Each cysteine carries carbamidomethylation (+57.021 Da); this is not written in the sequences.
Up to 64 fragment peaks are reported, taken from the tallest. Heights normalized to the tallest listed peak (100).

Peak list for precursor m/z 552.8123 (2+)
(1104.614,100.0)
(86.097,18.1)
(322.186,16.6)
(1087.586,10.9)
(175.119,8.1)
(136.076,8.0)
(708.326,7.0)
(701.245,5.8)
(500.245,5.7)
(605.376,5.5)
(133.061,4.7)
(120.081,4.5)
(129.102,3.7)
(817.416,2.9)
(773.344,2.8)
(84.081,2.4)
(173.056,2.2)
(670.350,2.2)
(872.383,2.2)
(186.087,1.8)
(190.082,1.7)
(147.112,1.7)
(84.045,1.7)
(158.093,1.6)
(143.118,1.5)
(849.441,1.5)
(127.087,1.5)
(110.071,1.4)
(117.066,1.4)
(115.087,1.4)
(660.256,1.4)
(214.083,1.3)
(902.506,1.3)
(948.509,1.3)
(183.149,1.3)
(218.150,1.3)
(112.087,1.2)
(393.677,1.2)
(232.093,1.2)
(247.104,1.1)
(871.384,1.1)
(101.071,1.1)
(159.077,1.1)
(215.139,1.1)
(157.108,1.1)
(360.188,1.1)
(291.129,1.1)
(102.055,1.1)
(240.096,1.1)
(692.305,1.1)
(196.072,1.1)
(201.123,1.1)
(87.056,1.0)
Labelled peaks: 84.05 [immonium E-18], 86.10 [immonium L/I], 102.06 [immonium E], 112.09 [immonium R-17], 120.08 [immonium F], 157.11 [y1-18], 158.09 [y1-17], 175.12 [y1], 500.25 [b4], 605.38 [y5], 670.35 [b6], 817.42 [b7], 849.44 [y7], 948.51 [y8], 1104.61 [precursor]
Possible identities:
* RVEDVAFLR, confident
PTMs: none
Error: +1.2 ppm
Intensity explained: 61%
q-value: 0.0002
Measured neutral mass: 1103.610 Da
Residues the ladder does not order: E3-D4, V5-A6

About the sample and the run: The sample was prepared from Pseudomonas aeruginosa BWHPSA046. The sample: strain: PAO1; material: total cell lysate; extract: streptavidin enrichment of desthiobiotin-clicked proteins. Digested with trypsin. The experiment used Q Exactive Plus as its mass spectrometer. Where isotope peaks gave a fragment's charge, it was converted to its singly charged m/z.